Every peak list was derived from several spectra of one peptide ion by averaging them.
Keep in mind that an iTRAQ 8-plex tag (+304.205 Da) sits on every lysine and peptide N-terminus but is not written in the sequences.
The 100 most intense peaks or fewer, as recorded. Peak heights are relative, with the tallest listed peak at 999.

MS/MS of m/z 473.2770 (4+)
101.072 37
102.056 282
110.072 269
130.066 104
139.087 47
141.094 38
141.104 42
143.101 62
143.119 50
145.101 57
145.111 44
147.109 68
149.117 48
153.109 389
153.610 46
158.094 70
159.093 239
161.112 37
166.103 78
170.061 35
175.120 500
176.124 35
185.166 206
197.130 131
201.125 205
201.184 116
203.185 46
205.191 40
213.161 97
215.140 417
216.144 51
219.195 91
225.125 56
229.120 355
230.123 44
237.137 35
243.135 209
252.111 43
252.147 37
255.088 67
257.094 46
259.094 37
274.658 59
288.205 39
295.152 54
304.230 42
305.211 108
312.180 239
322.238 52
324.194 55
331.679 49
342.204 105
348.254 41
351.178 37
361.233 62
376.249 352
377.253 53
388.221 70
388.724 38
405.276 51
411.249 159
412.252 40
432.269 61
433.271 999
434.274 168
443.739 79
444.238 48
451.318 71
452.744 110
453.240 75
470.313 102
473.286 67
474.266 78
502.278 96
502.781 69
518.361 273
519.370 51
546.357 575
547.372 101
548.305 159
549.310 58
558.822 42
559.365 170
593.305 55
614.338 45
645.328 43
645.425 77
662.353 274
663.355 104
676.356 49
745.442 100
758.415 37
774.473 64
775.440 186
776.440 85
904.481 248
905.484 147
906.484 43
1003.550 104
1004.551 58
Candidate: AGLVELVEINHVHR
Match probability: 99%
Mods: only the fixed ones; Molecular formula: C77[13C]7H140N25[15N]O23; Cleavages seen: 13 of 13; Organism: Escherichia coli
Interpreted peaks: 175.120 = y1, 312.180 = y2, 411.249 = y3, 548.305 = y4, 274.658 = y4²⁺, 662.353 = y5, 331.679 = y5²⁺, 775.440 = y6, 388.221 = y6²⁺, 904.481 = y7, 452.744 = y7²⁺, 1003.550 = y8, 502.278 = y8²⁺, 558.822 = y9²⁺, 376.249 = b1, 433.271 = b2, 546.357 = b3, 645.425 = b4, 774.473 = b5, 158.094 = y1-NH3, 295.152 = y2-NH3, 645.328 = y5-NH3, 758.415 = y6-NH3, 443.739 = y7-H2O²⁺, 614.338 = y10-H2O²⁺, 348.254 = a1, 405.276 = a2, 518.361 = a3, 473.286 = prec⁴⁺, 185.166 = int. LV-CO, 201.125 = int. VE-CO, 213.161 = int. LV, 215.140 = int. EL-CO, 225.125 = int. EL-H2O, 229.120 = int. VE, 237.137 = int. HV, 243.135 = int. EL, 252.111 = int. NH, 324.194 = int. LVE-H2O, 342.204 = int. LVE, 351.178 = int. NHV, 102.056 = imm E, 110.072 = imm H, 305.211 = cleaved tag, 176.124 = y1 13C, 216.144 = int. EL-CO 13C, 230.123 = int. VE 13C, 377.253 = b1 13C, 388.724 = y6²⁺ 13C, 412.252 = y3 13C, 434.274 = b2 13C, 444.238 = y7-H2O²⁺ 13C, 453.240 = y7²⁺ 13C, 502.781 = y8²⁺ 13C, 519.370 = a3 13C, 549.310 = y4 13C, 663.355 = y5 13C, 776.440 = y6 13C, 905.484 = y7 13C, 906.484 = y7 13C2, 1004.551 = y8 13C

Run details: The sample under study is from Escherichia coli. The technique used to fragment the peptides was HCD.